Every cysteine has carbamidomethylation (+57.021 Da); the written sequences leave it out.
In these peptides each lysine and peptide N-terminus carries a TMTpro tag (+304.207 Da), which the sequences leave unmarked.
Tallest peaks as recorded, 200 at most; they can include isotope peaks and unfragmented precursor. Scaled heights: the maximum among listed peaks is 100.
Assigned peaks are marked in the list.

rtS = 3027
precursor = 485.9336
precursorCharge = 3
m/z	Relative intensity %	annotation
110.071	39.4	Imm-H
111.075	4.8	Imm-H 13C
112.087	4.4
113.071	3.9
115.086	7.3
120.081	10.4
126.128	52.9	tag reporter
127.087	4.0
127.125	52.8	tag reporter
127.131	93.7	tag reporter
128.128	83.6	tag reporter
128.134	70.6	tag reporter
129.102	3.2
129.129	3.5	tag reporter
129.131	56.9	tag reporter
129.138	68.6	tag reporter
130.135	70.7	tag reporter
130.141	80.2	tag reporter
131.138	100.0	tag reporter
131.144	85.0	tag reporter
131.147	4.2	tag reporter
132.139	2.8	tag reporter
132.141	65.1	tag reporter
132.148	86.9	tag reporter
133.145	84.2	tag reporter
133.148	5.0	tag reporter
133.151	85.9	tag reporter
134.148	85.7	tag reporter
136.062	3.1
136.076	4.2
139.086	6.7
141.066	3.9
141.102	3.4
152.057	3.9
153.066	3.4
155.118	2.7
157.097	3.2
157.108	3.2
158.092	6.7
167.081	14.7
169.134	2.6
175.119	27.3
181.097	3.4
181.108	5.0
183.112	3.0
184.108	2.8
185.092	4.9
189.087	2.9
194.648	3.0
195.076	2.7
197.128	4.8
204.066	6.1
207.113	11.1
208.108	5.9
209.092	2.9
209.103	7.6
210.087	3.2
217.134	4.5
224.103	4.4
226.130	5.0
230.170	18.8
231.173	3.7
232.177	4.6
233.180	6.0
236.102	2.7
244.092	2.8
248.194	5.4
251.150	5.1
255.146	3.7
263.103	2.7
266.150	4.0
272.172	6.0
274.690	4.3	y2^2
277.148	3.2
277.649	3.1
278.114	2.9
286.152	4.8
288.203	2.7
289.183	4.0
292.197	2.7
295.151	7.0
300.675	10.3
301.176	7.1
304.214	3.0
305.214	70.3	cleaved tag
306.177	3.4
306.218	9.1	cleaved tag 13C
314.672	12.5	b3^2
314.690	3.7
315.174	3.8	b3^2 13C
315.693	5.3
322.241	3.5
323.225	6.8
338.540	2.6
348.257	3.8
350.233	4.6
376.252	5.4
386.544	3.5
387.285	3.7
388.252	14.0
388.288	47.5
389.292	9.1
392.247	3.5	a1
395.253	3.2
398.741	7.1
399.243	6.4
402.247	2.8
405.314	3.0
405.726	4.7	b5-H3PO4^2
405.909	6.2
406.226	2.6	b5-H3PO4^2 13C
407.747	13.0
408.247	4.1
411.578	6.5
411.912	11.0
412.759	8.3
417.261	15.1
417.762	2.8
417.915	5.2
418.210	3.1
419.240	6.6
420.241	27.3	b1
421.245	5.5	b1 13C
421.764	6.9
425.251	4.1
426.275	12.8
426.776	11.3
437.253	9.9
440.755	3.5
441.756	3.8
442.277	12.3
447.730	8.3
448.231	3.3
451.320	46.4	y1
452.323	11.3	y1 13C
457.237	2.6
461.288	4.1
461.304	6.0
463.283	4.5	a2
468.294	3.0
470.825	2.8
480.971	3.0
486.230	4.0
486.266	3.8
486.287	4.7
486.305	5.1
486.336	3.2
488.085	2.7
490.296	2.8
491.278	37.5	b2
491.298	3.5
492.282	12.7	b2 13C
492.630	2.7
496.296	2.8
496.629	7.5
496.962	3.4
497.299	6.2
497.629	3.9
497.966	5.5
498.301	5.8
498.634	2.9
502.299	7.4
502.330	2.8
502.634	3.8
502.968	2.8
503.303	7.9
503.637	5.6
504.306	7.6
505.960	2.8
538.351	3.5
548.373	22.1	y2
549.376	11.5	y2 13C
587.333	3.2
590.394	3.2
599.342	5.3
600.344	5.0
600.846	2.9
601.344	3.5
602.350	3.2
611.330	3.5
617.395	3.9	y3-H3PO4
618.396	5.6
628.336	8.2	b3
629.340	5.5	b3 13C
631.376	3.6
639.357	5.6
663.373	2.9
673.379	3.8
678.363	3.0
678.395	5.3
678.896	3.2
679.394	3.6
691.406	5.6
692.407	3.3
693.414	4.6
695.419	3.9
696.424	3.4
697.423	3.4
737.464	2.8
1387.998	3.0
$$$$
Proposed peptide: DAHLS[Phospho]PK
Estimated confidence: 99%
Mass error: +0.7 ppm; Cleavages seen: 5 of 6; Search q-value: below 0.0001; Species: Homo sapiens; Observed mass: 1454.779 Da

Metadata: In terms of species, the sample is from Homo sapiens. Experimental condition: material: cortical organoids. The digesting enzyme was trypsin. Recorded with HCD fragmentation (instrument: Orbitrap Fusion Lumos).